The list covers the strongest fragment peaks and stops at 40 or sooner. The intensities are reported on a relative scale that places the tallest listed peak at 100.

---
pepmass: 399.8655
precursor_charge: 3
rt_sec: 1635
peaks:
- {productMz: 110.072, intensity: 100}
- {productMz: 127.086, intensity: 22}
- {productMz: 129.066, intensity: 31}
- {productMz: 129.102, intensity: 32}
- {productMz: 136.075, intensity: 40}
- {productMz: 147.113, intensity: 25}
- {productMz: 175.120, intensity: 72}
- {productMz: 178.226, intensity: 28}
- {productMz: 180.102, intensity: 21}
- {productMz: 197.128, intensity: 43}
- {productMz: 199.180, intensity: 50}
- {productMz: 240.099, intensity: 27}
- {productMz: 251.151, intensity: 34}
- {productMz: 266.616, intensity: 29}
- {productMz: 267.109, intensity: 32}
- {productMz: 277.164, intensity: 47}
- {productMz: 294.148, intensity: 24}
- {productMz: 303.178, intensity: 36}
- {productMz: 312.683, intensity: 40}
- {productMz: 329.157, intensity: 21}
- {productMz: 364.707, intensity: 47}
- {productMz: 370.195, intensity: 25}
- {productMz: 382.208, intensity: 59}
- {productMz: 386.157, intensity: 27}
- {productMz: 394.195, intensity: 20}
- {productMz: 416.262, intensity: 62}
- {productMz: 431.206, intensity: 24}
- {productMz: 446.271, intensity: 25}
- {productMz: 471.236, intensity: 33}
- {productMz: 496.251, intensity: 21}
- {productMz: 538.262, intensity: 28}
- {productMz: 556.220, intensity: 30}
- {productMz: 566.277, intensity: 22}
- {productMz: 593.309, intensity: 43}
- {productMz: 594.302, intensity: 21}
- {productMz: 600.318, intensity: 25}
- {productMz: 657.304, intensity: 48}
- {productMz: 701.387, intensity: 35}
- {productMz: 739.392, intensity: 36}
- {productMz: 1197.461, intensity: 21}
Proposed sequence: QQAMDAHLQR
Chance of being right: 99%
Also possible: none found
Precursor error: +2.2 ppm | Bond coverage: 7 of 9 | Termini: one end was not made by the enzyme
Marked peaks:
175.120  y1 +R
303.178  y2 +Q
416.262  y3 +L
277.164  y4++ +H
312.683  y5++ +A
739.392  y6 +D
370.195  y6++
471.236  y8++ +AM
240.099  b2-NH3
556.220  b5-H2O
394.195  p-NH3+++
110.072  immonium H

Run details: Protease used: trypsin. For these measurements the instrument was Orbitrap Fusion Lumos and fragmentation was done by HCD.